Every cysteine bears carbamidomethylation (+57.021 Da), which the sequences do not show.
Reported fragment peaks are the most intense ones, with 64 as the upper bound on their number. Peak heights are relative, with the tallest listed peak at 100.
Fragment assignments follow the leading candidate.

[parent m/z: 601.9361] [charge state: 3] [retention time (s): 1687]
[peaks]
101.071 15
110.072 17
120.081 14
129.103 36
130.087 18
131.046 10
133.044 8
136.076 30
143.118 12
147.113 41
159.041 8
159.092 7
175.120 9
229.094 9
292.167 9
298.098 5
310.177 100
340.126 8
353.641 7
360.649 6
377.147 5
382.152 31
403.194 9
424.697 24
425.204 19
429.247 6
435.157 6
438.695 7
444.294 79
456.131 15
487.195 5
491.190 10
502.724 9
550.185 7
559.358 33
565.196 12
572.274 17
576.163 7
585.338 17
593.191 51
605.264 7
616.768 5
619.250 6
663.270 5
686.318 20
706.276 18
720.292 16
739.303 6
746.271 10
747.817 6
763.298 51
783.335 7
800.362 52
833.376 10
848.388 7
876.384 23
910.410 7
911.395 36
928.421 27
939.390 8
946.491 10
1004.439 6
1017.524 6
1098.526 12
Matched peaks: y1 +K (147.113) | y2 +Y (310.177) | y3 +D (425.204) | y4 +F (572.274) | y5 +N (686.318) | y6 +N (800.362) | y7 +Q (928.421) | y9 +GI (1098.526) | b1 +(+43.01)-D (159.041) | b3 +CH (456.131) | b4 +H (593.191) | b5 +L (706.276) | b5++ (353.641) | b6 +G (763.298) | b6++ (382.152) | b7 +I (876.384) | b7++ (438.695) | b8 +Q (1004.439) | b8++ (502.724) | b10++ +NN (616.768) | b12++ +FD (747.817) | y1-H2O (129.103) | y1-NH3 (130.087) | y2-H2O (292.167) | y6-NH3 (783.335) | y7-H2O (910.410) | y7-NH3 (911.395) | b12-NH3++ (739.303) | a1 (131.046) | a4 (565.196) | a7 (848.388) | int(NN) (229.094) | int(CH) (298.098) | int(NFD) (377.147) | int(CHH) (435.157) | int(NNFD) (491.190) | Imm-Q (101.071) | Imm-H (110.072) | Imm-F (120.081) | Imm-C(cam) (133.044) | Imm-Y (136.076)
Best match: (+43.01)-DCHHLGIQNNFDYK
Confidence: 0.99
Formula: C77H110N24O25S
Intensity explained: 72%
Backbone bonds with an ion: 12 of 13
Source protein: Deoxynucleoside triphosphate triphosphohydrolase SAMHD1 (SAMHD1, Q9Y3Z3)
Location: 319-332
Taxon: Homo sapiens

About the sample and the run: Sample species: Homo sapiens. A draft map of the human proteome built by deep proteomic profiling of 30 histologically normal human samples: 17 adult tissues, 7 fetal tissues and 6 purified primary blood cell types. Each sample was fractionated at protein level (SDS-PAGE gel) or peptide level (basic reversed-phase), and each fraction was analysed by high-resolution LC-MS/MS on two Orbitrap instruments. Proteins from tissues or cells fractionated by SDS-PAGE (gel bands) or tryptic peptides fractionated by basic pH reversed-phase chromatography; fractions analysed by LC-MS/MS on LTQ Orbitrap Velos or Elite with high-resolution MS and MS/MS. Conditions of this sample: clinical group: histologically normal; time: adult; material: CD4+ T cells; extract: basic reversed-phase peptide fractionation; method: basic reversed-phase fractionation, LTQ Orbitrap Velos; fraction: 01. Proteolytic enzyme: trypsin. Fragmentation was done with HCD.